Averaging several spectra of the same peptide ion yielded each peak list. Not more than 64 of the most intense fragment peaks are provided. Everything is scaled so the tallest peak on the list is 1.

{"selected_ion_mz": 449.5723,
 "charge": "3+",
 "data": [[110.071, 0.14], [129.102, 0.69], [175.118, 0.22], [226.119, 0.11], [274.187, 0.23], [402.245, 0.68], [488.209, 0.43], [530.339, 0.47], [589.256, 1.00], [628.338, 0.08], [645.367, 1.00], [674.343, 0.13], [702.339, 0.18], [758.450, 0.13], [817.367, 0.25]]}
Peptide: DRSETIDKQVR
Probability correct: 0.99
Modifications: none; Elemental formula: C54H95N19O21; Monoisotopic mass: 1345.6950 Da; Protein match: Type I restriction enzyme EcoKI endonuclease subunit (hsdR, P08956); Residues: 915-925; Residues whose order the peaks leave open: D1-E4
Explained peaks: 175.118 y1, 274.187 y2, 402.245 y3, 530.339 y4, 645.367 y5, 758.450 y6, 488.209 b4, 589.256 b5, 702.339 b6, 817.367 b7, 628.338 y5-NH3, 674.343 a6

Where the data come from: Sample organism: Escherichia coli. Note that fragmentation was by HCD.